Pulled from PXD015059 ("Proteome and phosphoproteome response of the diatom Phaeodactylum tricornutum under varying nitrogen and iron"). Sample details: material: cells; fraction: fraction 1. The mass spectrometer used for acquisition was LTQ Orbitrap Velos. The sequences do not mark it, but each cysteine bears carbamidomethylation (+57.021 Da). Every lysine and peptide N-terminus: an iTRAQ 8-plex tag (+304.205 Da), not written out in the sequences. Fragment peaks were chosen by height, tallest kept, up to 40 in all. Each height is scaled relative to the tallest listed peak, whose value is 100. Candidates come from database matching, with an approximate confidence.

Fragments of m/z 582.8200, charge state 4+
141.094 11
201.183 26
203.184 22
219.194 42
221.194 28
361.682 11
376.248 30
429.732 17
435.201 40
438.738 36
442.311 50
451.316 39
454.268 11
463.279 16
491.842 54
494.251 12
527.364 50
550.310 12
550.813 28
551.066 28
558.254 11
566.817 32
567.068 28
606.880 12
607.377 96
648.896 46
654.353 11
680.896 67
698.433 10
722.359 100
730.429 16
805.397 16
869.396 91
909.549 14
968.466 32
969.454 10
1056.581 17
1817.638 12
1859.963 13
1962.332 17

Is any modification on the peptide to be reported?
Yes, the peptide is modified: oxidation on M6 and oxidation on M8.

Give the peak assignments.
  451.316 y1
  442.311 y2(2+)
  491.842 y3(2+)
  527.364 y4(2+)
  607.377 y5(2+)
  680.896 y6(2+)
  454.268 y6(3+)
  730.429 y7(2+)
  376.248 b1
  463.279 b2
  550.310 b3
  722.359 b5
  869.396 b6
  968.466 b7
  648.896 y6-CH4SO(2+)
  698.433 y7-CH4SO(2+)
  805.397 b6-CH4SO
  566.817 prec-CH4SO(4+)
  567.068 prec-CH4SO(4+) M+1
  969.454 b7 M+1

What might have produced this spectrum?
ASSGDM[Oxidation]VM[Oxidation]CAVKK
Conf.: 0.99
Also possible: none

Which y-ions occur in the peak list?
y1, y2, y3, y4, y5, y6 and y7.

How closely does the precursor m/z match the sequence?
Expected m/z 582.8177; deviation +4.0 ppm.

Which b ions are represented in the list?
b1, b2, b3, b5, b6 and b7.